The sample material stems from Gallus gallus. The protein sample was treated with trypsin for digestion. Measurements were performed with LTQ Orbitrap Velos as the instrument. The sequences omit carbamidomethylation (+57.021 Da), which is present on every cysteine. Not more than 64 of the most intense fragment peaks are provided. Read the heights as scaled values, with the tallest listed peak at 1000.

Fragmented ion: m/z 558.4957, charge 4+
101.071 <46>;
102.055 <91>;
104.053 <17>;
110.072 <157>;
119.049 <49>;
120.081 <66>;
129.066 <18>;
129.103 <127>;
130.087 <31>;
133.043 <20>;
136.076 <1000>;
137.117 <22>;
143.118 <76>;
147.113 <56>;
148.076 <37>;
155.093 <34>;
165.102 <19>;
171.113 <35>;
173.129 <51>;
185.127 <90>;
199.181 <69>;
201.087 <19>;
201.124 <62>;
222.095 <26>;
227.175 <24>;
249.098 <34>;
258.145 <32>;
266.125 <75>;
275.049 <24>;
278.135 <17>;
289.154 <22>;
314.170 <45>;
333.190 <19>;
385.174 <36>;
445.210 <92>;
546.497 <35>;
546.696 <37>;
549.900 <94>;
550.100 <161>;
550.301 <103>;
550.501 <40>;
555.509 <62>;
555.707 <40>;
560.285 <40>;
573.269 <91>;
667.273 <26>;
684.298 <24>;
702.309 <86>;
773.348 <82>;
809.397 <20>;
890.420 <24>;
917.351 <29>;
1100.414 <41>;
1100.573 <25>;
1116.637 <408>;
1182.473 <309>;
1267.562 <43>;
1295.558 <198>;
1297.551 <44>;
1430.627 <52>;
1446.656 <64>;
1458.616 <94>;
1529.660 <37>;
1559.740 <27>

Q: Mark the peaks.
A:
136.076: imm. Y
1182.473: b9
1295.558: b10
110.072: imm. H
1458.616: b11
445.210: y3
573.269: y4
102.055: imm. E
185.127: y1
702.309: y5
773.348: y6
266.125: b2
1430.627: a11
101.071: imm. Q
314.170: y2
1267.562: a10
1529.660: b12
385.174: b3-H2O
249.098: b2-NH3
684.298: y5-H2O
201.087: int AE
104.053: imm. M
278.135: y4-H2O 2+

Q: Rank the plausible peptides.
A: HQHMHDR[+10.0083]DDLYAEQMER[+10.0083] [99%]

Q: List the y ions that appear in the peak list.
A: y1, y2, y3, y4, y5 and y6.

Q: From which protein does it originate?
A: FACT complex subunit (A0A8V0X2U7), residues 406 to 422.

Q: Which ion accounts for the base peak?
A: Peak m/z 136.076 -> imm. Y: the immonium ion of tyrosine.